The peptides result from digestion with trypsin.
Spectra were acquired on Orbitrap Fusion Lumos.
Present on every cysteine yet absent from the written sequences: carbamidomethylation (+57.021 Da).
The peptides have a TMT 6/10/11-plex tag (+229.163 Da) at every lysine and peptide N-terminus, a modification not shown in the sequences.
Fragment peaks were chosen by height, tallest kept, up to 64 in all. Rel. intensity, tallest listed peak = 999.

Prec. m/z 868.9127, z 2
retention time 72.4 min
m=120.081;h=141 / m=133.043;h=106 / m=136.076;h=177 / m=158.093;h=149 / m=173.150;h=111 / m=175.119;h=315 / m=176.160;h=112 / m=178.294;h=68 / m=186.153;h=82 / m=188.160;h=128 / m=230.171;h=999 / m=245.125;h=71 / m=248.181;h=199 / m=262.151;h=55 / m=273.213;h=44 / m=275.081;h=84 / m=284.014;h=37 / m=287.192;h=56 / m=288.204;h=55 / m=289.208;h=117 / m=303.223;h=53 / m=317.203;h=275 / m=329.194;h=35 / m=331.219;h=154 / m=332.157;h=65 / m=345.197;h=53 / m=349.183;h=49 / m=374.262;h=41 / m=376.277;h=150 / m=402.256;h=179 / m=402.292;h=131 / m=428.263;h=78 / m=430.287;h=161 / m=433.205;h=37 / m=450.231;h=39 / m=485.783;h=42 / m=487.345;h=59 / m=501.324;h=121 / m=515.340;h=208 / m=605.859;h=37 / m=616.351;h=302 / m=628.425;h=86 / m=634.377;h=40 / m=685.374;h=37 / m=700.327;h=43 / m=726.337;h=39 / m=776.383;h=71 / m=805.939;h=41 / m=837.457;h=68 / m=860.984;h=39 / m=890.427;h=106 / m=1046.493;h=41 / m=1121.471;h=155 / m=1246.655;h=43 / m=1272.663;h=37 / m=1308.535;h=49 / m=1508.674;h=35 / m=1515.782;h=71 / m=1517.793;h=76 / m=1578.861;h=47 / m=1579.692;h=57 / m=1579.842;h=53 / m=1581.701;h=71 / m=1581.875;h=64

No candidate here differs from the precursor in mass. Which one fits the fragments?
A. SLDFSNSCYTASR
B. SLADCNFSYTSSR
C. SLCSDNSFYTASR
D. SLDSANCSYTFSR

The answer is SLADCNFSYTSSR, option B.

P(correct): 99%
Assigned peaks:
| m/z | ion |
|---|---|
| 120.08 | F immonium |
| 133.04 | C(cam) immonium |
| 136.08 | Y immonium |
| 158.09 | y1-NH3 |
| 175.12 | y1 |
| 230.17 | cleaved tag |
| 245.13 | y2-NH3 |
| 262.15 | y2 |
| 289.21 | a1 |
| 317.20 | b1 |
| 332.16 | y3-NH3 |
| 349.18 | y3 |
| 402.29 | a2 |
| 430.29 | b2 |
| 433.21 | y4-NH3 |
| 450.23 | y4 |
| 501.32 | b3 |
| 616.35 | b4 |
| 700.33 | y6 |
| 776.38 | b5 |
| 890.43 | b6 |
| 1121.47 | y9 |